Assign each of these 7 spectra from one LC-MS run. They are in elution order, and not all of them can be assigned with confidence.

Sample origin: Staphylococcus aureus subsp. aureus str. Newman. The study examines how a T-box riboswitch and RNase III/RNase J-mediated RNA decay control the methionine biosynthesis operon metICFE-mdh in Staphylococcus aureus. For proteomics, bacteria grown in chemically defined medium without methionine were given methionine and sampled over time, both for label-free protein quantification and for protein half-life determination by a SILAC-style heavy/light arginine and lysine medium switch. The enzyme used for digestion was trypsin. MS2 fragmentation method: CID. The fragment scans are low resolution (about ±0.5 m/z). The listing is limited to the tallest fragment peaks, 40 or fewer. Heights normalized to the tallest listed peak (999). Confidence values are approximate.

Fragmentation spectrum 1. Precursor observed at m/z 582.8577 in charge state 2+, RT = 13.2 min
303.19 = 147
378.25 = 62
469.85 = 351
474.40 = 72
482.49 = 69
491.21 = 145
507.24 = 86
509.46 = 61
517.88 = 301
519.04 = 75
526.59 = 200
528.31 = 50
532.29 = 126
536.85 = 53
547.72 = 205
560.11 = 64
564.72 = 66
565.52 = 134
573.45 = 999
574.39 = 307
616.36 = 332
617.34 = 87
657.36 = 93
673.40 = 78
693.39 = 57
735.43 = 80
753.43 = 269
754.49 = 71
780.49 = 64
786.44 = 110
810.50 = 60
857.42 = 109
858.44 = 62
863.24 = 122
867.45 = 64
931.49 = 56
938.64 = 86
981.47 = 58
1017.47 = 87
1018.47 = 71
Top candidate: LLK(cam)HPTIASK - leaning, 65% / LLKH(cam)PTIASK - doubtful, 10%
Same sequence; the site is what is uncertain.
Measured neutral mass: 1163.701 Da
Annotated peaks for the leading candidate: y6 (616.36), y7 (753.43), y8 (938.64), y8²⁺ (469.85), y9²⁺ (526.59), b8 (931.49), y7-H2O (735.43), b4-NH3 (532.29), p-H2O²⁺ (573.45), y6 iso1 (617.34), y7 iso1 (754.49)

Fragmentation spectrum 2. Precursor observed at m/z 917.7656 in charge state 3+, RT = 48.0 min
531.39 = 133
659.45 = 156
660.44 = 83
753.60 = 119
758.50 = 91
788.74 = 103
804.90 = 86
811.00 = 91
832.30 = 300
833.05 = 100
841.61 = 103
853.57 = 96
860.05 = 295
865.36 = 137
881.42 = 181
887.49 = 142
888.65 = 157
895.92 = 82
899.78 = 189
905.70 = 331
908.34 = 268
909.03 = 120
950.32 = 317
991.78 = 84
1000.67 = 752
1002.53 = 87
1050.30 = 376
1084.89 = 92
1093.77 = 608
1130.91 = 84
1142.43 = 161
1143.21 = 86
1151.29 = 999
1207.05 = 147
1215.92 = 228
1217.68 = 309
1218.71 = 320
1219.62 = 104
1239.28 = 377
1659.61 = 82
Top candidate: SSFENSVTAPAGN(deam)QGHGLDKSEFDKK - doubtful, 35% / SSFEN(deam)SVTAPAGNQGHGLDKSEFDKK - doubtful, 30% / SSFENSVTAPAGNQ(deam)GHGLDKSEFDKK - doubtful, 20%
Same sequence; the site is what is uncertain.
Measured neutral mass: 2750.275 Da
Annotated peaks for the leading candidate: y6 (753.60), y7 (881.42), y18²⁺ (950.32), y20²⁺ (1050.30), y21²⁺ (1093.77), y22²⁺ (1151.29), y23²⁺ (1215.92), y23³⁺ (811.00), y24³⁺ (860.05), b24²⁺ (1239.28), b10-H2O (1002.53)

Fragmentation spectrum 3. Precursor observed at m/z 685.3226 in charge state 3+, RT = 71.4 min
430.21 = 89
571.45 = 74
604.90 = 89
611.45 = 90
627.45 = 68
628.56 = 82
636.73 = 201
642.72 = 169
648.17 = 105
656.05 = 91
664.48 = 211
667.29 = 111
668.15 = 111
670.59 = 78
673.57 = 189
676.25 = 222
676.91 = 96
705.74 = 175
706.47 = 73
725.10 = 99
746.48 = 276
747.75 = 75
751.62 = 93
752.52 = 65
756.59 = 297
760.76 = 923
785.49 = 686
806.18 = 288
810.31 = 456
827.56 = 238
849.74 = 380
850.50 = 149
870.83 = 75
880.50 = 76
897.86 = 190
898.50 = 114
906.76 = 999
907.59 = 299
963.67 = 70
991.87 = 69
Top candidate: AGINSVQELADKSEADMM(ox)K at M+1 - doubtful, 35% / AGINSVQ(deam)ELADKSEADMM(ox)K - doubtful, 15% / AGINSVQ(deam)ELADKSEADM(ox)MK - doubtful, 15% / AGIN(deam)SVQELADKSEADMM(ox)K - doubtful, 15%
Protein match: DNA-directed RNA polymerase subunit alpha (rpoA, A6QJ66) | Measured neutral mass: 2052.946 Da (M+1 peak)
Annotated peaks for the leading candidate: y5 (611.45), y7 (827.56), y10²⁺ (571.45), y13²⁺ (756.59), y15²⁺ (849.74), y16²⁺ (906.76), y18²⁺ (991.87), b7 (670.59), b17²⁺ (880.50), y7-NH3 (810.31), y16³⁺ or b12-H2O²⁺ (604.90), y14²⁺ or b16-H2O²⁺ (806.18)

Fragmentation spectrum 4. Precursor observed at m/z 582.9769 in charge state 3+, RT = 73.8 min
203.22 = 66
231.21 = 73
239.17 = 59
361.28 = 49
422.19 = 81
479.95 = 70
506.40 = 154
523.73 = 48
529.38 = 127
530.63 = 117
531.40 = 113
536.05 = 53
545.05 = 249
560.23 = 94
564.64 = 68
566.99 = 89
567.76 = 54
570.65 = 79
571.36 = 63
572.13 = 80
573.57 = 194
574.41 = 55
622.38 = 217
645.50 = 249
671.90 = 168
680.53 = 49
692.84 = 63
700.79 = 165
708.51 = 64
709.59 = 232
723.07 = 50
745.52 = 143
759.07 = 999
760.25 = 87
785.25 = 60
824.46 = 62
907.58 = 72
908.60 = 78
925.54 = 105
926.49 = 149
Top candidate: VMVQGITGSTALFH(cam)TK - doubtful, 35%
Measured neutral mass: 1745.909 Da
Annotated peaks: y10²⁺ (560.23), y12²⁺ (645.50), y13²⁺ (709.59), y14²⁺ (759.07), y14³⁺ (506.40), y15²⁺ (824.46), a2 (203.22)

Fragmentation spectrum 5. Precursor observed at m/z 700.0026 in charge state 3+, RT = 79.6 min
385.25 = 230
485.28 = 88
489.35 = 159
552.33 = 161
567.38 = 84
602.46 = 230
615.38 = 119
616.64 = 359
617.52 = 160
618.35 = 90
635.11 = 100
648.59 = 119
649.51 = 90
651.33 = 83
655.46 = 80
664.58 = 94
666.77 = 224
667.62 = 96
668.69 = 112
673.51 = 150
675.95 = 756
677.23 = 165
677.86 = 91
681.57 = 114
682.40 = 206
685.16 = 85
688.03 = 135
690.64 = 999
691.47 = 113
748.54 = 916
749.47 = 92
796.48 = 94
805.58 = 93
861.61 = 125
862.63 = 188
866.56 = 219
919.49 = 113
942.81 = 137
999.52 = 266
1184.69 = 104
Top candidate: unidentified
Measured neutral mass: 2096.986 Da

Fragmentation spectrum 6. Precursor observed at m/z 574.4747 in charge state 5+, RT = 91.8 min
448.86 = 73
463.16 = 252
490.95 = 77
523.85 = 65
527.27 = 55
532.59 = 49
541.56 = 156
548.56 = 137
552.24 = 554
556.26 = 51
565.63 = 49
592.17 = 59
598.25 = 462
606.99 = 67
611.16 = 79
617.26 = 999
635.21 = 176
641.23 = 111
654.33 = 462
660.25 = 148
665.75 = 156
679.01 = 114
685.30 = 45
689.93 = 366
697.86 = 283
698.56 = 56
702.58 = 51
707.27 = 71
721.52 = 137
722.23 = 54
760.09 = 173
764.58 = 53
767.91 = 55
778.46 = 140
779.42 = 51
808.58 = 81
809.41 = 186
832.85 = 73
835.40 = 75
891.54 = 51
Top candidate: none found
Measured neutral mass: 2867.337 Da

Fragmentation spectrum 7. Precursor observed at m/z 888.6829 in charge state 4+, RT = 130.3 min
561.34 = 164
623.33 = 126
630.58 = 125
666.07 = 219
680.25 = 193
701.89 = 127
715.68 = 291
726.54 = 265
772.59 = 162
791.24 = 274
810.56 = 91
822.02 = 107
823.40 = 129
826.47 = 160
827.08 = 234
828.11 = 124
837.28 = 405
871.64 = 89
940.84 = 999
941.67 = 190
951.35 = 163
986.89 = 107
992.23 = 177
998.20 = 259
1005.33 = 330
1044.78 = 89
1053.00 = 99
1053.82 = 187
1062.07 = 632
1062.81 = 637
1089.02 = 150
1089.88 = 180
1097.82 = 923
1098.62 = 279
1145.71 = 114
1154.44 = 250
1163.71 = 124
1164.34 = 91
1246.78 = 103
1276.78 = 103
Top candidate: (cam)-FKEVPELTDEIANELDAEANTVDEYKENLR - doubtful, 20% / FK(cam)EVPELTDEIANELDAEANTVDEYKENLR - doubtful, 10%
Same sequence; the site is what is uncertain.
Measured neutral mass: 3550.702 Da
Annotated peaks for the leading candidate: y14²⁺ (826.47), y16²⁺ (940.84), y17²⁺ (1005.33), y18²⁺ (1062.07), y19²⁺ (1097.82), y20²⁺ (1154.44), b4 (561.34), b10²⁺ (623.33), b12²⁺ (715.68), b13²⁺ (772.59), b14²⁺ (837.28), b17²⁺ (986.89), y7 or b16²⁺ (951.35)